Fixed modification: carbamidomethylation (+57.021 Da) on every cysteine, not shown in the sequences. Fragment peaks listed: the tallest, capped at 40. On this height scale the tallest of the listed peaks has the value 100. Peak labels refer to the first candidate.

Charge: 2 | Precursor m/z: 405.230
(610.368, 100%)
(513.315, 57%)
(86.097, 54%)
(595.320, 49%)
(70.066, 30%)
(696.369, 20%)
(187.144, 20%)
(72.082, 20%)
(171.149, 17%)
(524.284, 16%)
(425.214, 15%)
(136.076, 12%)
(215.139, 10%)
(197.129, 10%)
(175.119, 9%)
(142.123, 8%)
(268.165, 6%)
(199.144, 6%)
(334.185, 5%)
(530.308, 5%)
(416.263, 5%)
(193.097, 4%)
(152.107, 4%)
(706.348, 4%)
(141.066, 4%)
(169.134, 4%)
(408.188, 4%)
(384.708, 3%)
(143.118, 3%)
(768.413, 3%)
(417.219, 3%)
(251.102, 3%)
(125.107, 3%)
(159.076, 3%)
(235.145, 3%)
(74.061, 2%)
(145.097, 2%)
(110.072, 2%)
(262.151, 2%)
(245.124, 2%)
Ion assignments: {"175.119": "y1+ +R", "262.151": "y2+ +S", "425.214": "y3+ +Y", "524.284": "y4+ +V", "595.320": "y5+ +A", "696.369": "y6+ +T", "215.139": "b2+ +LT", "245.124": "y2-NH3+", "408.188": "y3-NH3+", "197.129": "b2-H2O+", "268.165": "b3-H2O+", "187.144": "a2+", "251.102": "int YS", "72.082": "immonium V", "74.061": "immonium T", "86.097": "immonium L/I", "136.076": "immonium Y"}
Proposed sequence: LTAVYSR - 99%
Modifications: none; Formula: C36H60N10O11; Monoisotopic mass: 808.4443 Da; Share of listed intensity explained: 47%; Bond coverage: 6 of 6; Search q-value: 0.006; Observed mass: 808.445 Da; Order not fixed by the main ion series: none

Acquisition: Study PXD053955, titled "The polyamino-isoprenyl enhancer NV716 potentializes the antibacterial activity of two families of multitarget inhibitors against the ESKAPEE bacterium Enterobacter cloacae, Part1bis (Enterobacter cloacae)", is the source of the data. Organism: Enterobacter cloacae. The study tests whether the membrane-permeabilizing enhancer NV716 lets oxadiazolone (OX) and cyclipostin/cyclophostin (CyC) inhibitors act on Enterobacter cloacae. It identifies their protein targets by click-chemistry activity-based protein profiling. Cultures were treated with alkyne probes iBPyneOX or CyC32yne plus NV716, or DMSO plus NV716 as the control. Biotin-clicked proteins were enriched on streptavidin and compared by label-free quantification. Conditions of this sample: strain: ATCC 23355; material: cell lysate; extract: streptavidin enrichment of click-labelled proteins. The digesting enzyme was trypsin. What were the spectra measured on? Q Exactive Plus. Fragment m/z values are singly charged equivalents where a charge could be assigned, and as recorded otherwise.